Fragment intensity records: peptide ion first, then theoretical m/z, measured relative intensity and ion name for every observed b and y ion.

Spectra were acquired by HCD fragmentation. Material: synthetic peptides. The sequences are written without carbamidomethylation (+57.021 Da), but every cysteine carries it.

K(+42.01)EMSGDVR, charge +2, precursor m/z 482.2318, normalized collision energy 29
175.119 8 y1
274.187 87 y2
300.155 46 b2
389.214 1 y3
431.196 12 b3
446.236 9 y4
518.228 2 b4
533.268 34 y5
664.308 100 y6
690.276 6 b6
793.351 38 y7

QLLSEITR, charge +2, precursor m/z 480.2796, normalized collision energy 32
175.119 11 y1
242.150 9 b2
276.167 11 y2
355.234 4 b3
359.708 1 y6++
389.251 23 y3
518.293 24 y4
605.325 100 y5
718.409 95 y6
831.493 10 y7

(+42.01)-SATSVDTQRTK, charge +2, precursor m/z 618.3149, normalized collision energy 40
147.113 6 y1
201.087 14 b2
248.160 8 y2
302.135 27 b3
317.188 5 y5++
374.701 5 y6++
389.167 3 b4
424.235 6 y7++
467.751 8 y8++
518.275 5 y9++
532.320 16 y4
553.794 2 y10++
633.368 85 y5
748.395 100 y6
847.463 38 y7
934.495 44 y8
1035.543 13 y9
1106.580 2 y10

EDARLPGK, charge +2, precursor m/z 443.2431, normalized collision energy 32
147.113 76 y1
204.134 28 y2
245.077 6 b2
301.187 73 y3
321.208 100 y6++
378.722 14 y7++
414.271 8 y4
472.215 30 b4
570.372 5 y5
585.299 48 b5
641.409 55 y6
739.373 60 b7
756.436 55 y7

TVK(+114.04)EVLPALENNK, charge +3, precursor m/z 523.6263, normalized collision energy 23
201.123 6 b2
309.166 2 y5++
336.190 2 b5++
375.199 2 y3
392.732 9 b6++
393.211 100 y7++
441.258 2 b7++
443.261 2 b3
449.753 4 y8++
476.777 2 b8++
504.241 6 y4
572.304 2 b4
617.325 11 y5
671.372 18 b5
684.878 14 y11++
688.362 9 y6
784.456 30 b6
785.415 62 y7
952.546 2 b8

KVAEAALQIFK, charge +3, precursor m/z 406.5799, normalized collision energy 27
147.113 35 y1
250.147 3 b5++
268.166 3 y4++
285.666 1 b6++
294.181 46 y2
299.208 6 b3
324.708 9 y5++
406.237 2 b8++
407.265 50 y3
428.250 25 b4
499.287 60 b5
535.324 57 y4
570.325 100 b6
648.408 52 y5
683.409 15 b7
719.445 13 y6
790.482 3 y7
811.467 8 b8
924.551 3 b9

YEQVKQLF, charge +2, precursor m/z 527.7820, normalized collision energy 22
166.086 98 y1
279.170 23 y2
293.113 91 b2
381.729 16 y6++
388.701 8 b6++
407.229 5 y3
421.172 38 b3
445.243 30 b7++
446.250 7 y7++
520.240 23 b4
535.324 40 y4
634.392 38 y5
648.335 10 b5
762.451 100 y6
776.394 61 b6
889.478 87 b7
891.493 18 y7

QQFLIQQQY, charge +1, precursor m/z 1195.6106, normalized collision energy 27
182.081 5 y1
257.124 87 b2
310.140 27 y2
404.193 57 b3
438.198 29 y3
517.277 100 b4
566.257 38 y4
630.361 78 b5
679.341 16 y5
758.420 46 b6
792.425 5 y6
886.478 29 b7
939.493 14 y7
1014.537 21 b8

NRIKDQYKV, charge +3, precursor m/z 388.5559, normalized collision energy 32
118.086 45 y1
246.181 31 y2
271.151 100 b2
314.182 29 b5++
378.212 13 b6++
384.235 51 b3
409.245 13 y3
459.743 10 b7++
512.330 36 b4
523.791 12 b8++
627.357 74 b5
652.330 10 y5
755.416 35 b6
780.425 2 y6
918.479 15 b7